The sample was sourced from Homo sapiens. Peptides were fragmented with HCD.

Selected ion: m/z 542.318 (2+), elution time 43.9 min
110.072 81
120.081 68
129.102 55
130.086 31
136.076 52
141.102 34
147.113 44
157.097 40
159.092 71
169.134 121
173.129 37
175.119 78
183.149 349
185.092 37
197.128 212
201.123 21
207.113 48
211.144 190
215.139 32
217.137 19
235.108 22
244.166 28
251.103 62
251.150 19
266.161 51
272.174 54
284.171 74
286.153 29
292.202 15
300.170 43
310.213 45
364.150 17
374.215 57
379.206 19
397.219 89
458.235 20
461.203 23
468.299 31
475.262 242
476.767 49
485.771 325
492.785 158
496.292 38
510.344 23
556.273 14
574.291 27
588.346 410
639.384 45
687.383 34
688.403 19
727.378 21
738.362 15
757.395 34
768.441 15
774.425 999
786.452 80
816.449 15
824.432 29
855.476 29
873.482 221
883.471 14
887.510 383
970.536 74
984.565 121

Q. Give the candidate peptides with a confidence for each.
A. VPIWITAQR
Estimated confidence: confident, 99%
Alternative assignments: nothing close

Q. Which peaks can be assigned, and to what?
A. 159.092 [imm. W], 169.134 [a2], 175.119 [y1], 183.149 [PI-CO internal], 197.128 [b2], 211.144 [PI internal], 215.139 [IT internal], 272.174 [IW-CO internal], 286.153 [y2-NH3], 292.202 [b3-H2O], 300.170 [IW internal], 310.213 [b3], 374.215 [y3], 379.206 [y6-NH3++], 458.235 [y4-NH3], 468.299 [a4], 475.262 [y4], 492.785 [y8++], 496.292 [b4], 588.346 [y5], 757.395 [y6-NH3], 774.425 [y6], 887.510 [y7], 984.565 [y8]

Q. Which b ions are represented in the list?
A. b2, b3 and b4.

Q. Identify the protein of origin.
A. Ectonucleotide pyrophosphatase/phosphodiesterase family member 7 (ENPP7, Q6UWV6), residues 124 to 132.